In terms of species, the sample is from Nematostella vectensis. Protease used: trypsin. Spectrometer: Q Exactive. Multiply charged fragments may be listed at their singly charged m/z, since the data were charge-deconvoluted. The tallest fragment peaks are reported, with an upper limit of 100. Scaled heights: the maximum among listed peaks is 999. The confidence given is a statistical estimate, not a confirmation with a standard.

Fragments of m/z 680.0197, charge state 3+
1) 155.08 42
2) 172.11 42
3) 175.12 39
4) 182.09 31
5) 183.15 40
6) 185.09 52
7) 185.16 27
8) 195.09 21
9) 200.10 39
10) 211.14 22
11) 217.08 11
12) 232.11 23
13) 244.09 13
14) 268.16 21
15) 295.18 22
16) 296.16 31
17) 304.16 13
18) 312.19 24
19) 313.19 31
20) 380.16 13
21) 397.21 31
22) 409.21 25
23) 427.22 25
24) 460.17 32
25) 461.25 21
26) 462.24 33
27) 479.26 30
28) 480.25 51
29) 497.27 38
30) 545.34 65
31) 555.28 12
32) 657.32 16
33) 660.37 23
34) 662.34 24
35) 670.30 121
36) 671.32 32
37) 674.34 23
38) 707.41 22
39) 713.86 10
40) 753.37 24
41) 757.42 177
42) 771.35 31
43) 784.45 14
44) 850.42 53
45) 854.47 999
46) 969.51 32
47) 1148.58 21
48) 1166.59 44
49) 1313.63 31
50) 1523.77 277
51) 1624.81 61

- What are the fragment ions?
  175.12 y1 +R, 304.16 y2 +E, 545.34 y4 +LK, 660.37 y5 +D, 757.42 y6 +P, 854.47 y7 +P, 1313.63 y11, 657.32 y11(2+), 713.86 y12(2+) +L, 1523.77 y13 +P, 1624.81 y14 +T, 200.10 b2 +QA, 313.19 b3 +L, 182.09 b2-H2O, 295.18 b3-H2O, 296.16 b3-NH3, 397.21 b4-NH3, 497.27 b5-H2O, 707.41 b7-H2O, 172.11 a2, 674.34 precursor-NH3(3+), 183.15 int PL-CO, 211.14 int PL, 217.08 int TD, 244.09 int DQ, 312.19 int TPL, 427.22 int PLTD, 460.17 int TDQD, 555.28 int PLTDQ, 670.30 int PLTDQD

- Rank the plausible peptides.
  1. QALTTPLTDQDPPDLKER, 0.99

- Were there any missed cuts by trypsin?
  1; cleavage was missed after K16.

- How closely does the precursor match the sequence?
  Expected m/z 680.0199; deviation -0.3 ppm.

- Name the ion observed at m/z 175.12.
  The peak at m/z 175.12 is the ion y1, which here means the last residue (R), charge 1+.

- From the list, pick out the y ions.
  y1, y2, y4, y5, y6, y7, y11, y12, y13 and y14.